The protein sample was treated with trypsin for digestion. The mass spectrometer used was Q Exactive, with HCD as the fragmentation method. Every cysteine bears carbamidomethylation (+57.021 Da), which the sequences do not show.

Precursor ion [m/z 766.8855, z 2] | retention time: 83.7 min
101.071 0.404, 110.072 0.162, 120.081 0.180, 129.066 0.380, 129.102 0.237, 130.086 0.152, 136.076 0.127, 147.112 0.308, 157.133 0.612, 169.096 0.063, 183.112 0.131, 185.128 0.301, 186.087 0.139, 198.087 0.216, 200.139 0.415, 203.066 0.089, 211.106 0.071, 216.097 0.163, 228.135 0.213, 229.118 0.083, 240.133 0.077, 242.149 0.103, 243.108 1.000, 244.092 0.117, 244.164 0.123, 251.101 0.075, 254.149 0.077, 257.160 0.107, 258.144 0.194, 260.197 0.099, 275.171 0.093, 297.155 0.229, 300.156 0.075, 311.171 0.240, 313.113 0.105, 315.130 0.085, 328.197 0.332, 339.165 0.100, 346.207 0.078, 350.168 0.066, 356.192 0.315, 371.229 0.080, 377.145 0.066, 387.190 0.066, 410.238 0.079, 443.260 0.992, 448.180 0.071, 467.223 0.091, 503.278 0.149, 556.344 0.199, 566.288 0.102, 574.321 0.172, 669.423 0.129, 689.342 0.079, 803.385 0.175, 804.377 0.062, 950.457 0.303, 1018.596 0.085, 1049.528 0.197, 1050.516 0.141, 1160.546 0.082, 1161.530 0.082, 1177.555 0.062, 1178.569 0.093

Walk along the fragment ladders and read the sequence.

The neutral mass calculated from the precursor m/z 766.8855 and charge 2+ is 1531.756 Da.

Reading the y ions from the C-terminus, with water plus a proton (19.018) as the start:
y1 147.112: +128.094 = K
y2 260.197: +113.085 = L/I
y4 503.278: +243.081 = a gap consistent with D + Q, or E + N, or G + W
y5 574.321: +71.043 = A
y6 689.342: +115.021 = D
y7 803.385: +114.043 = N
y8 950.457: +147.072 = F
y9 1049.528: +99.071 = V
From the final y ion to the full peptide (MH+): 483.24 = an unread stretch

b series, read from the N-terminus, starting from a proton (1.007):
b? 129.066: +128.059 = a gap consistent with Q, or A + G
b? 243.108: +114.042 = N
b? 356.192: +113.084 = L/I

b 356.192 plus y 1049.528 differs from the neutral mass plus two protons by 128.05 = Q

Together the steps give {128.059}NLQVFNDA{243.081}LK, with each open stretch written as its mass. L is written for L/I.

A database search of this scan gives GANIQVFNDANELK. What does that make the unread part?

GA accounts for the 128.059 gap (calc. 128.059).
NE accounts for the 243.081 gap (calc. 243.086).
Its calculated mass is 1531.763 Da, and the precursor gives 1531.756.

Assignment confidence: secure
Marked peaks:
  243.108 b3
  101.071 a2
  129.066 b2
  328.197 a4
  356.192 b4
  147.112 y1
  950.457 y8
  129.102 y1-H2O
  1049.528 y9
  120.081 imm. F
  803.385 y7
  574.321 y5
  130.086 y1-NH3
  503.278 y4
  566.288 b6-NH3
  339.165 b4-NH3
  260.197 y2
  467.223 b5-NH3
  315.130 int(ANE)
  1160.546 y10-NH3
  371.229 y3-H2O
  689.342 y6
  448.180 int(FNDA)
  377.145 int(FND)